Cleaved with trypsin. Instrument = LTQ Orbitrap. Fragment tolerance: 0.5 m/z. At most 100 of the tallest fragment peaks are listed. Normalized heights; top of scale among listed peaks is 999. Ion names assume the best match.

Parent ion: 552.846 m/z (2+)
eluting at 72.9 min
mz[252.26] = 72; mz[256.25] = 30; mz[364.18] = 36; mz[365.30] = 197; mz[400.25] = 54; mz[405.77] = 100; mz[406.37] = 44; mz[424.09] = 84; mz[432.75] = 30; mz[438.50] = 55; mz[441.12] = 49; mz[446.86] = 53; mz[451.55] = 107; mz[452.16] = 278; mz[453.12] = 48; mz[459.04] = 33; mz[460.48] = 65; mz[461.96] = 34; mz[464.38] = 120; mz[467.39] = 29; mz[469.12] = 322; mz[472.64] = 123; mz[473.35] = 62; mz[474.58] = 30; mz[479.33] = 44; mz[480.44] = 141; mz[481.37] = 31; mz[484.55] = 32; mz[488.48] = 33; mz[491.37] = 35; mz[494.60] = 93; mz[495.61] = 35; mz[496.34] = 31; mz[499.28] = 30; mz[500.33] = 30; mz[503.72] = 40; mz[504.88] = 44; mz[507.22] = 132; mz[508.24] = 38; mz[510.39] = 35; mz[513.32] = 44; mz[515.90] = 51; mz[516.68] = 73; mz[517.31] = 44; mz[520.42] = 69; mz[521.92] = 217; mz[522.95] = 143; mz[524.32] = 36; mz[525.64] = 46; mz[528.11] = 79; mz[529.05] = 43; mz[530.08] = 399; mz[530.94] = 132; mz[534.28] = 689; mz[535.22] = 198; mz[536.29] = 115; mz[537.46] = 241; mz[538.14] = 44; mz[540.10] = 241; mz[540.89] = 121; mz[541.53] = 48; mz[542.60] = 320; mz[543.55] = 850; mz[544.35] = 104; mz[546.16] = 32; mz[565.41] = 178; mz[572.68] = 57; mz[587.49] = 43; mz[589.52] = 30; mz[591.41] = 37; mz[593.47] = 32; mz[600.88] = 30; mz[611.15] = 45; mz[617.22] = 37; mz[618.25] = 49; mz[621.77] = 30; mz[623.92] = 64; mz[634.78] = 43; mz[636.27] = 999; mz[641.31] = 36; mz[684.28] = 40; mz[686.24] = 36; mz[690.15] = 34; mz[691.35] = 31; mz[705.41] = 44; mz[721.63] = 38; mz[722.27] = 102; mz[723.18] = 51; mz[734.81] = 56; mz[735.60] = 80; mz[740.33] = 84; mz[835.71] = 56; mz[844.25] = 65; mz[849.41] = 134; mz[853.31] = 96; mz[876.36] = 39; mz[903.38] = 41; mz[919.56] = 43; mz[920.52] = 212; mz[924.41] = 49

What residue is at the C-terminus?
Arginine, symbol R.

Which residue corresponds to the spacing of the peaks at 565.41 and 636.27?
Between the peaks lies a gap of 70.86, matching alanine (A), for which the residue mass is 71.04.

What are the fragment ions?
mz,ion
365.30,y3+ +LAR[Label:13C(6)]
464.38,y4+ +V
565.41,y5+ +T
636.27,y6+ +A
849.41,y8+ +NV
920.52,y9+ +A
256.25,b3+ +ALA
469.12,b5+ +NV
540.10,b6+ +A
641.31,b7+ +T
740.33,b8+ +V
853.31,b9+ +L
924.41,b10+ +A
452.16,b5-NH3+
722.27,b8-H2O+
543.55,prec-H2O++
453.12,b5-NH3+ 13C
723.18,b8-H2O+ 13C

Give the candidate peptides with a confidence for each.
ALANVATVLAR[Label:13C(6)]
Probability correct: 0.99

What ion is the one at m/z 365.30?
You are looking at y3+ at m/z 365.30, which corresponds to the last 3 residues (LAR), charge 1+.

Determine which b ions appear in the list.
b3, b5, b6, b7, b8, b9 and b10.

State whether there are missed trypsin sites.
None.